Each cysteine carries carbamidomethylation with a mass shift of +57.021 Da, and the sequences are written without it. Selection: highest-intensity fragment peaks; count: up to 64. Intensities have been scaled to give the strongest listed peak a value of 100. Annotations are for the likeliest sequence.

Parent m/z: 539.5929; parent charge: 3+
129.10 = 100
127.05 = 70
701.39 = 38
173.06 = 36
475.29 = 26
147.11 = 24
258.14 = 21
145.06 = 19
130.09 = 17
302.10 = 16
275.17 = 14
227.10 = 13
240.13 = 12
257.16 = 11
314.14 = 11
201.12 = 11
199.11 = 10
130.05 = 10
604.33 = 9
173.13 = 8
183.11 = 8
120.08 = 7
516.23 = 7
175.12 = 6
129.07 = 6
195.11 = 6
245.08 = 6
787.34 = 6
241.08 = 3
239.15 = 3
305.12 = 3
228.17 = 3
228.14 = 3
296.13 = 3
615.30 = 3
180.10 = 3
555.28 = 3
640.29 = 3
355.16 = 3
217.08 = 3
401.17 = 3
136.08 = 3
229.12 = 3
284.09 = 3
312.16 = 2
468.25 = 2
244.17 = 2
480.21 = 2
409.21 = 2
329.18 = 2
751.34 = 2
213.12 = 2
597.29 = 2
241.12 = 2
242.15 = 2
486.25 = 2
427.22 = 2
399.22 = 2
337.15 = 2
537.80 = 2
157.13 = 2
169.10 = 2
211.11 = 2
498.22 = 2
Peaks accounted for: 147.11: y1 +K, 275.17: y2 +Q, 475.29: y4 +SI, 604.33: y5 +E, 701.39: y6 +P, 173.06: b2 +GD, 302.10: b3 +E, 401.17: b4 +V, 787.34: b7 +KEE, 129.10: y1-H2O, 130.09: y1-NH3, 257.16: y2-H2O, 258.14: y2-NH3, 284.09: b3-H2O, 640.29: b6-H2O, 498.22: b9-H2O^2, 145.06: a2, 296.13: internal PES-H2O, 314.14: internal PES, 329.18: internal SIQ, 427.22: internal PESI, 486.25: internal EVKE, 516.23: internal KEEE, 555.28: internal PESIQ
Putative peptide: GDEVKEEEPESIQK
How sure: 0.99
Modified residues: none
Monoisotopic mass: 1615.7577 Da
Explained intensity: 61%
Cleavages seen: 9 of 13
Species: Sordaria macrospora
Measured neutral mass: 1615.757 Da
Order not shown by the fragments: G1-D2, K5-E7, S11-I12

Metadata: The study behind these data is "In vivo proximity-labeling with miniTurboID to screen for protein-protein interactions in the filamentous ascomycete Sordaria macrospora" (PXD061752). The sample was obtained from Sordaria macrospora. Recorded for this sample: material: mycelium, biotin affinity-enriched proteins; medium: Biomalt maize medium. Digestion was done with trypsin. Instrument for these spectra: Q Exactive HF. Fragment peaks have been charge-reduced to 1+ wherever their charge could be determined.